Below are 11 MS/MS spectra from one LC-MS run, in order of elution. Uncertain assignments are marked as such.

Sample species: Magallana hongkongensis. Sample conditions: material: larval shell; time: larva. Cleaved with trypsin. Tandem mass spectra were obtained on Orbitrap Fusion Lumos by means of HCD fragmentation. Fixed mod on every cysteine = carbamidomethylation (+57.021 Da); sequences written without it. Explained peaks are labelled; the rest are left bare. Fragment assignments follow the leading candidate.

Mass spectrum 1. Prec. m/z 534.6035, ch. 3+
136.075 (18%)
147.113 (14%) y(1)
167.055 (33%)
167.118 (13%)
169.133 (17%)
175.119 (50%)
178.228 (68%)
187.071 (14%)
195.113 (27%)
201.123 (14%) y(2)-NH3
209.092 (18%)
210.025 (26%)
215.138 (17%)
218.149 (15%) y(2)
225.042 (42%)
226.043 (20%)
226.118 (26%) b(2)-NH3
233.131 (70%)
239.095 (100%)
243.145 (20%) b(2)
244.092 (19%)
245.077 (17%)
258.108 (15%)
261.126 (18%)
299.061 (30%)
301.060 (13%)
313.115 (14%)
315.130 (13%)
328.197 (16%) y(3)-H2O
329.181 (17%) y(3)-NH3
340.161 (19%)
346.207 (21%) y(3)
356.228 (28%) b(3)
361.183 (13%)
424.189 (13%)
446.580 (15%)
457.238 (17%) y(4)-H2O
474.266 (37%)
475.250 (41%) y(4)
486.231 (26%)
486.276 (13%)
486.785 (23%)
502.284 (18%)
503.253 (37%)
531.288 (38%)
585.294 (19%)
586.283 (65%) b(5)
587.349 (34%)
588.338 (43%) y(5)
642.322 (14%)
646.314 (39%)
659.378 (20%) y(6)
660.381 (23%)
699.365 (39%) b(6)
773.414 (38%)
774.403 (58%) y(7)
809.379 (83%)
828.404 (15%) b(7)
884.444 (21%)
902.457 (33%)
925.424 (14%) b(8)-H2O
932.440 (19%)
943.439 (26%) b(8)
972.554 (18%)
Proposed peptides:
- NKLN(+0.98)DLEDALQ(+0.98)QAK, 60%
- NKLN(+0.98)DLEDALQQAK as its M+1 isotope, 35%

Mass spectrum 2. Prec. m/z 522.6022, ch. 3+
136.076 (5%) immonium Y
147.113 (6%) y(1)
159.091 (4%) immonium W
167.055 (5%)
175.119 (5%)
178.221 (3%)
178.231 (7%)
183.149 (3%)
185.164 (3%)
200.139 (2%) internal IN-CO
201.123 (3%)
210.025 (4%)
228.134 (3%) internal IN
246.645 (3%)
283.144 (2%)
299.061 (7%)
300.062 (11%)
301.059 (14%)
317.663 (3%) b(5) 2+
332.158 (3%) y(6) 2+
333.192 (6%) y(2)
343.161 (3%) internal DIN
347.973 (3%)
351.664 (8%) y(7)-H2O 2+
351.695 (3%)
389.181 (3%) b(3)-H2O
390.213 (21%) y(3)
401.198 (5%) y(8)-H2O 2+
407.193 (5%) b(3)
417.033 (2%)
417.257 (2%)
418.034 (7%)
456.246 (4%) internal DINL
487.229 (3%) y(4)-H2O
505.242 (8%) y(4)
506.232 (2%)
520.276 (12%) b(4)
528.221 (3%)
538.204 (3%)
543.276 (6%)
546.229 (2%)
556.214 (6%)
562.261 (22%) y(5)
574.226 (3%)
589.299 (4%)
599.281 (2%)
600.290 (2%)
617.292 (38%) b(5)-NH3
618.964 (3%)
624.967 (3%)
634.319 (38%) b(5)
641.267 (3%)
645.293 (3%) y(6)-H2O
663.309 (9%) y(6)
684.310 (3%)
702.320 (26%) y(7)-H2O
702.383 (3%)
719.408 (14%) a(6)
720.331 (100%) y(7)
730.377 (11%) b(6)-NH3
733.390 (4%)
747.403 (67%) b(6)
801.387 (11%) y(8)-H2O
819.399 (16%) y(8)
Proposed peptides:
- KYDINLVGTGN(+0.98)GWK, 99%
Modifications: deamidation on N11
Calculated monoisotopic mass: 1564.7886 Da
Explained intensity: 77%
Order not fixed by the main ion series: K1-D3

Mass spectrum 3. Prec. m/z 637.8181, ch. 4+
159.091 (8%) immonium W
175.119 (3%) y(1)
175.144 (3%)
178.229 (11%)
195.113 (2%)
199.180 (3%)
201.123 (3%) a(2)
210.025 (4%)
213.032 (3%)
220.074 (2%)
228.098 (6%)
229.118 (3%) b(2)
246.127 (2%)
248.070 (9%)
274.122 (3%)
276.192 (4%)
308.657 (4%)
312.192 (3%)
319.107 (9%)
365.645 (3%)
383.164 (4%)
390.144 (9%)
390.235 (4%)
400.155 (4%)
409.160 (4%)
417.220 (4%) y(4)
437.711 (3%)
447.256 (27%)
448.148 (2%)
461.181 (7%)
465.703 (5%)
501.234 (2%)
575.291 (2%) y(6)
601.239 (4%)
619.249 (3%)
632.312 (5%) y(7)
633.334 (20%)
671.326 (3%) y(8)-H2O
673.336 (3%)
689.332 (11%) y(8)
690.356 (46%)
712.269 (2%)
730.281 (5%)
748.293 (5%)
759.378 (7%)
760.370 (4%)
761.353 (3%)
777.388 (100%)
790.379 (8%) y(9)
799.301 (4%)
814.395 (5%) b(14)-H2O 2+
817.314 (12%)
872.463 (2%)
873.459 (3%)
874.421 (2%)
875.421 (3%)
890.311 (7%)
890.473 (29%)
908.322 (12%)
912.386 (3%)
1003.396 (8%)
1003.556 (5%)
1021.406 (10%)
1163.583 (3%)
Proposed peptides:
- LDQQ(+0.98)SSLHPHLTWTLTGGGTGGQR, 45%
- LDQ(+0.98)QSSLHPHLTWTLTGGGTGGQR, 35%

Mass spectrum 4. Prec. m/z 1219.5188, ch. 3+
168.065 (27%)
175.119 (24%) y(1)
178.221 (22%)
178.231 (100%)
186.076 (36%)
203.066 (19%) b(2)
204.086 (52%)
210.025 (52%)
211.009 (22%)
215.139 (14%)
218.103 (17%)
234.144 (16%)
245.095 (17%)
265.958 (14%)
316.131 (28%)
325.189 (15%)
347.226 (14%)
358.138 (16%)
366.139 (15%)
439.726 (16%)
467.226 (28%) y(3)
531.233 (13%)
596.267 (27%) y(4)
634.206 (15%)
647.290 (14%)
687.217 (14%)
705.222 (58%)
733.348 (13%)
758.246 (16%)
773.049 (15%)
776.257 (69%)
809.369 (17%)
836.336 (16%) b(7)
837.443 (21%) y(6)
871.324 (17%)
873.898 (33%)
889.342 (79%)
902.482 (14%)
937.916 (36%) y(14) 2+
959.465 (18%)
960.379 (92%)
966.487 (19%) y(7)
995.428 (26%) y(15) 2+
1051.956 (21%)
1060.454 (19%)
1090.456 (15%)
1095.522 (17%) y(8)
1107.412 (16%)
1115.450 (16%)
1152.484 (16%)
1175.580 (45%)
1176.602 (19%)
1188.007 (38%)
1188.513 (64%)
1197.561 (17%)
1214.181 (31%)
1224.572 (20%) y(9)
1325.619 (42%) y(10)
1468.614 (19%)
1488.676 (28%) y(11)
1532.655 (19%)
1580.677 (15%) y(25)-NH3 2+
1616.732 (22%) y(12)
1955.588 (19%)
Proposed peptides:
- SDEFNKDEGWDTLEN(+0.98)EEQYTEEELKEYER as its M+1 isotope, 85%
Modifications: deamidation on N15
Calculated monoisotopic mass: 3654.5282 Da
Explained intensity: 21%
Order not fixed by the main ion series: S1-D2, E3-D7, E8-E14, L24-K25, Y27-E28

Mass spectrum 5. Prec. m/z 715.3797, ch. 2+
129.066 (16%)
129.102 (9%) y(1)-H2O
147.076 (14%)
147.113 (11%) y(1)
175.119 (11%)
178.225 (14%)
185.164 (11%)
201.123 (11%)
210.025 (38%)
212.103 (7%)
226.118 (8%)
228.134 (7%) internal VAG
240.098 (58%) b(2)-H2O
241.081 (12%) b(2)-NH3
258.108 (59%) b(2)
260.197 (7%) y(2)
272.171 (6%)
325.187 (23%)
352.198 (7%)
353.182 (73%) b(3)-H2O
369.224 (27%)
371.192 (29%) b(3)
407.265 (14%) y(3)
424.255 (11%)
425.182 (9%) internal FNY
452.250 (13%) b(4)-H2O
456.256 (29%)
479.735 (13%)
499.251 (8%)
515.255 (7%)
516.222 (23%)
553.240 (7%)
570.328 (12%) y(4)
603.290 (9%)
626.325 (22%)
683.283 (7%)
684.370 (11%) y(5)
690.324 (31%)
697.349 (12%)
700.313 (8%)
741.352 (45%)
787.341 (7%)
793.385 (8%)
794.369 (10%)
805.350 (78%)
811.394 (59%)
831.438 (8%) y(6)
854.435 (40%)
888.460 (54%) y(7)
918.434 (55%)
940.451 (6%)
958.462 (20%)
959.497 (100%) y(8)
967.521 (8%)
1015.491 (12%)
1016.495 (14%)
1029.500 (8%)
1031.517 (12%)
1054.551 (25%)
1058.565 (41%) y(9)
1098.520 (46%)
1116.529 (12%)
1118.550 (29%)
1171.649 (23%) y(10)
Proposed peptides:
- EQIVAGFNYFIK as its M+1 isotope, 99%
Modifications: none
Calculated monoisotopic mass: 1427.7449 Da
Explained intensity: 39%
Order not fixed by the main ion series: E1-Q2

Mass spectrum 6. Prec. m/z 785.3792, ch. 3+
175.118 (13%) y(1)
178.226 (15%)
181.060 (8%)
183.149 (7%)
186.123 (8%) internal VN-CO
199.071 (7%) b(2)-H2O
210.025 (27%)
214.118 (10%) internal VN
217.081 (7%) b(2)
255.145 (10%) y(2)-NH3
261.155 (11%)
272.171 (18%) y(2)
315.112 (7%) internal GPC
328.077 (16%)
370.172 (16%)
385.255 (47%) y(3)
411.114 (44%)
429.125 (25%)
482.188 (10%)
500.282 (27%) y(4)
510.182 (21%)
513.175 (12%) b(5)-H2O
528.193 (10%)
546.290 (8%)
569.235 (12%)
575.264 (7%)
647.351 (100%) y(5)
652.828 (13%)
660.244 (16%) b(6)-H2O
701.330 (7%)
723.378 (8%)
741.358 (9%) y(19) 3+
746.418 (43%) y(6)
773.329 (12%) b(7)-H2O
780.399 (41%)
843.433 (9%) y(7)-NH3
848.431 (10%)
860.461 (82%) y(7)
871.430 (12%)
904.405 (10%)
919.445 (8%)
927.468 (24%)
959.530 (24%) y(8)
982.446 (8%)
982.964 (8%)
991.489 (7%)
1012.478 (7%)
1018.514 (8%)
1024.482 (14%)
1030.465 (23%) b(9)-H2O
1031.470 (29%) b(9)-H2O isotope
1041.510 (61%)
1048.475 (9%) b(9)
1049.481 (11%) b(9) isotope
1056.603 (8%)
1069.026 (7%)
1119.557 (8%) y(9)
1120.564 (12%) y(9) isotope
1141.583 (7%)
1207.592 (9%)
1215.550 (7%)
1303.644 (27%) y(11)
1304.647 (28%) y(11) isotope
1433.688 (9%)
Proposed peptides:
- ESGPCFLKEPSCVNVFDLPR as its M+3 isotope, 99%
Modifications: only the fixed ones
Calculated monoisotopic mass: 2350.1086 Da
Explained intensity: 53%
Order not fixed by the main ion series: G3-E9, P10-S11

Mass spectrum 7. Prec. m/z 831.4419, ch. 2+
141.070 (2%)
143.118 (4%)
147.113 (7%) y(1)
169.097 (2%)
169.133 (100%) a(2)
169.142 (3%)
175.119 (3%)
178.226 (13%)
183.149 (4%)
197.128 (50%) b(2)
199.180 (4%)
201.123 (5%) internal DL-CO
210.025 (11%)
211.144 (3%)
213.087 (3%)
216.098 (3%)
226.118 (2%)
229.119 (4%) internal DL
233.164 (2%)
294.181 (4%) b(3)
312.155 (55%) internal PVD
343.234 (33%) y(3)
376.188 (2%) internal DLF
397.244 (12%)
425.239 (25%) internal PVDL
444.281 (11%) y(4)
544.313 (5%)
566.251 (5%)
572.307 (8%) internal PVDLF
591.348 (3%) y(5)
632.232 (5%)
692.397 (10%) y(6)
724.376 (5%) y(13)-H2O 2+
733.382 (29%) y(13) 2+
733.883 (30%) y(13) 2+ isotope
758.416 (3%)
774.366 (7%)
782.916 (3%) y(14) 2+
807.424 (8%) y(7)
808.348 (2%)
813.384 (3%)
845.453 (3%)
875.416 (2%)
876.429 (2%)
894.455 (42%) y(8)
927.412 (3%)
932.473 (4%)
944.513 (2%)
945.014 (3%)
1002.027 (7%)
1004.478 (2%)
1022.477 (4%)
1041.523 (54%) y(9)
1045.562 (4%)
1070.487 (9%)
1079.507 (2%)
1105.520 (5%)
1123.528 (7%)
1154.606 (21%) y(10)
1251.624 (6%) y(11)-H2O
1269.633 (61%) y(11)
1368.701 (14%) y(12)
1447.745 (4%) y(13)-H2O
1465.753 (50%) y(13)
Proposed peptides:
- PVPVDLFSDTFTPVK, 99%
Modifications: none
Calculated monoisotopic mass: 1660.8712 Da
Explained intensity: 80%
Order not fixed by the main ion series: P13-V14

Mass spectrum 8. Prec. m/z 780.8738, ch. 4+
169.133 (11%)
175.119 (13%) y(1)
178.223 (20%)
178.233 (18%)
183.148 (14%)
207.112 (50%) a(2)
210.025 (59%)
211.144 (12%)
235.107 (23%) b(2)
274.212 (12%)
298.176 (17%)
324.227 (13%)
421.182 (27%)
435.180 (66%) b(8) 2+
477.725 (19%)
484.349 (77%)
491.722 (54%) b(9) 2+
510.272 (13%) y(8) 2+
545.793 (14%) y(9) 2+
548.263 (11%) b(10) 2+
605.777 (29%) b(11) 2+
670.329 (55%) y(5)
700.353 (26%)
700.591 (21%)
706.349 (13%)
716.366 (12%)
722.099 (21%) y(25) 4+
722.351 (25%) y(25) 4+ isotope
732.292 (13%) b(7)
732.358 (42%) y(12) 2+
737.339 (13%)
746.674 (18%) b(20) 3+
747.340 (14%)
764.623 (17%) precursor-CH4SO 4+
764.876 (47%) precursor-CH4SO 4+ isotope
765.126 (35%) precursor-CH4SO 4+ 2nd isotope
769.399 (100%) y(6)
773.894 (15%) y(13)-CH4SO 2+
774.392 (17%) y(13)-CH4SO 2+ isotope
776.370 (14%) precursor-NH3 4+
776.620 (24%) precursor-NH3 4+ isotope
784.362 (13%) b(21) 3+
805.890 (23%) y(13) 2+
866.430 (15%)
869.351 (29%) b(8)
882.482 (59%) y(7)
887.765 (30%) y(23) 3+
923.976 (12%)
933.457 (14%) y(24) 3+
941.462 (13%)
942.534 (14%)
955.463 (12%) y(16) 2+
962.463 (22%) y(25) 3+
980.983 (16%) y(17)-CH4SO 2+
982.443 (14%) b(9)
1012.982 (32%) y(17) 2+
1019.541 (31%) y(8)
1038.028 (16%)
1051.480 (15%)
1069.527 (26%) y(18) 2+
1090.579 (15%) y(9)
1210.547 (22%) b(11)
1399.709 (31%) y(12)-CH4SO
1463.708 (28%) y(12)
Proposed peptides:
- SFSHGSEHLIDGNKFPM(+15.99)EAHLVFYNAR as its M+1 isotope, 99%
Modifications: oxidation on M17
Calculated monoisotopic mass: 3118.4719 Da
Explained intensity: 70%
Order not fixed by the main ion series: S1-F2, G5-E7, G12-K14, P16-E18, F23-A26

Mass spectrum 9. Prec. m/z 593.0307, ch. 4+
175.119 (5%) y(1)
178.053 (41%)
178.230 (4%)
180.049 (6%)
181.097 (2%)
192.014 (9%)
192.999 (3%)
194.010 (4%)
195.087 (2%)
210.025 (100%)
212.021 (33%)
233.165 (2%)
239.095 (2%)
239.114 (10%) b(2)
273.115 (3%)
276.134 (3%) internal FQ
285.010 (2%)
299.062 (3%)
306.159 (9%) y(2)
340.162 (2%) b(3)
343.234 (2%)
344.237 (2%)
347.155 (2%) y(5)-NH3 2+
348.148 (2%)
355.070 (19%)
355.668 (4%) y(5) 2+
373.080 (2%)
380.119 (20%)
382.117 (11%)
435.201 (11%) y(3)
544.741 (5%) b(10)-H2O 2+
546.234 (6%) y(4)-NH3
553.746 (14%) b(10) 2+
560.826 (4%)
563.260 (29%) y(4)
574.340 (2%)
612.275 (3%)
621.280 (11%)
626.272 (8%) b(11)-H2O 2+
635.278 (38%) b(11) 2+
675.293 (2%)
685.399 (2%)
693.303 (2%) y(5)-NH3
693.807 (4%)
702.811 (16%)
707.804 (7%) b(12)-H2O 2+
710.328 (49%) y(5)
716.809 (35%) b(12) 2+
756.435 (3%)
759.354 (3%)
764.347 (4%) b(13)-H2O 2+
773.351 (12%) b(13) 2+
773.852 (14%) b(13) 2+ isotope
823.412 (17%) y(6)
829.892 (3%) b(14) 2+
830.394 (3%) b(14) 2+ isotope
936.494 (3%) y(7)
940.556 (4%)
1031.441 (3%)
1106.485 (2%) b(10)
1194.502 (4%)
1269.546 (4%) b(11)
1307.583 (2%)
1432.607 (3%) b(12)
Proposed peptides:
- THTGEVTHQDYYLLFQEMR as its M+1 isotope, 99%
Modifications: none
Calculated monoisotopic mass: 2367.0954 Da
Explained intensity: 47%
Order not fixed by the main ion series: T1-H2, G4-D10

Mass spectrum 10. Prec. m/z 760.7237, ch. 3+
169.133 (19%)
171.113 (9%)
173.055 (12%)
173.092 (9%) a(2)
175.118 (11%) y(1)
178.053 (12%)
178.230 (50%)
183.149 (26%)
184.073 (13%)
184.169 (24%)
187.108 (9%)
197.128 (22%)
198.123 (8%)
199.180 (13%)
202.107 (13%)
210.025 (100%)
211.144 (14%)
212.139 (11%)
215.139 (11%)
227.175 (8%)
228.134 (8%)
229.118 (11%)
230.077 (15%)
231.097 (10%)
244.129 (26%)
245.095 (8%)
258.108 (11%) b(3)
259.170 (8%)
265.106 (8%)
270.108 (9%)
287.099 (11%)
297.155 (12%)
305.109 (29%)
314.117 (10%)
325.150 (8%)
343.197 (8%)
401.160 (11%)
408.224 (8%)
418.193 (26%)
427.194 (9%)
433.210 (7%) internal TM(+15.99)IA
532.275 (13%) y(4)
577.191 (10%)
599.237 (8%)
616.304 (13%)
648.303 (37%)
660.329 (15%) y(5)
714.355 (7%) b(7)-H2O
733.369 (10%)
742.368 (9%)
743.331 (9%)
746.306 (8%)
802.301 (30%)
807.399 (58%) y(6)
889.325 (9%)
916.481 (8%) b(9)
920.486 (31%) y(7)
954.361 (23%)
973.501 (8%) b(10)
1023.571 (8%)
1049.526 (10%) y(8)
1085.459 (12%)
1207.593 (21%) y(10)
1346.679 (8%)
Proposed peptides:
- AEGITM(+15.99)IAIGVGTEIFQDELR as its M+1 isotope, 99%
Modifications: oxidation on M6
Calculated monoisotopic mass: 2278.1515 Da
Explained intensity: 20%
Order not fixed by the main ion series: A1-G3, I4-I9, G12-T13, D18-L20

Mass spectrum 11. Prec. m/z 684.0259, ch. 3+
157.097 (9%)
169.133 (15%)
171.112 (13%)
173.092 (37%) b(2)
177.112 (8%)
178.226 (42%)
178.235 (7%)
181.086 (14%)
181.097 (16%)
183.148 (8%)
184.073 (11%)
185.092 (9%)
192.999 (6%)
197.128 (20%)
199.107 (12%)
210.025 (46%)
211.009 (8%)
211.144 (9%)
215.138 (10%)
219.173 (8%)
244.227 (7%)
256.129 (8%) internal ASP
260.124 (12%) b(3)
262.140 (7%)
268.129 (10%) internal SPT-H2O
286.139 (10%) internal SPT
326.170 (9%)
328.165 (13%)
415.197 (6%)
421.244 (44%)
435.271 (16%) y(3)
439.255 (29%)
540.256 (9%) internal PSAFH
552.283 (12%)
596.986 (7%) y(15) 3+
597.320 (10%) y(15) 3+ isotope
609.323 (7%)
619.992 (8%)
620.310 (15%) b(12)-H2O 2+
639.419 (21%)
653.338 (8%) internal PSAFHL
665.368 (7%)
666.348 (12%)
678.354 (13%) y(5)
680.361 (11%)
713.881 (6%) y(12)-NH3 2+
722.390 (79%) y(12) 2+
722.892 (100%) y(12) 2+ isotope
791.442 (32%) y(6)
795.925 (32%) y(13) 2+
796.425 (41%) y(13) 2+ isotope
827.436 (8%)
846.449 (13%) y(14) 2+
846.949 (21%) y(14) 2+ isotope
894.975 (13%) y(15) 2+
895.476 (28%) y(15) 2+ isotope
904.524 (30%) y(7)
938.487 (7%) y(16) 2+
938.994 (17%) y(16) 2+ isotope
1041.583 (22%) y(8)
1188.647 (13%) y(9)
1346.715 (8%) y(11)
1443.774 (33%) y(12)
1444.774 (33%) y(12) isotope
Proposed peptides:
- TASPTFPSAFHLLQDFIR as its M+2 isotope, 99%
Modifications: none
Calculated monoisotopic mass: 2047.0527 Da
Explained intensity: 59%
Order not fixed by the main ion series: T1-A2, S8-A9, Q14-D15, F16-R18